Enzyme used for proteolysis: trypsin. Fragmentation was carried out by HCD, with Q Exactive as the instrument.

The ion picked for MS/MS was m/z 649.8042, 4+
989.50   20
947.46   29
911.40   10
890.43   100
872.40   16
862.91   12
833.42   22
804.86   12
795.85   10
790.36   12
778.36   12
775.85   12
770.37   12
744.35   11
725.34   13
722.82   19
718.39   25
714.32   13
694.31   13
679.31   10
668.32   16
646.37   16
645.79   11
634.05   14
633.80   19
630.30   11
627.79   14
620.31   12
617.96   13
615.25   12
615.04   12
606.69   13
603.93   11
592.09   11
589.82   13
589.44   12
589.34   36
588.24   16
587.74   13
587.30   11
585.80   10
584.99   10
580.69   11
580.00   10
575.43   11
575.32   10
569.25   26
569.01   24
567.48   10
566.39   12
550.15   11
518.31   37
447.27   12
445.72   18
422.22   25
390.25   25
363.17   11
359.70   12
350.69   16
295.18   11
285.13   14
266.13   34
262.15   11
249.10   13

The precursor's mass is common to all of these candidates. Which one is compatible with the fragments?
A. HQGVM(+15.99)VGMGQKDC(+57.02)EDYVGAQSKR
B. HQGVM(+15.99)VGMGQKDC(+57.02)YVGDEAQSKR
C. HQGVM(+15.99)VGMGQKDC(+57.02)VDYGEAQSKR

Answer: B (HQGVM(+15.99)VGMGQKDC(+57.02)YVGDEAQSKR). A count of matched b and y ions gives 15 for A, 20 for B and 17 for C.

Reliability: 0.90
Peak annotations:
mz,ion
890.43,y8
518.31,y4
589.34,y5
266.13,b2
569.25,b5
718.39,y6
422.22,b4
390.25,y3
833.42,y7
989.50,y9
633.80,precursor-CH4SO^4
722.82,b13^2
445.72,y8^2
350.69,y6-H2O^2
668.32,b6
285.13,b5^2
634.05,precursor-CH4SO^4 isotope
725.34,b7
249.10,b2-NH3
714.32,y12^2
359.70,y6^2
778.36,y13^2
295.18,y5^2
363.17,b7^2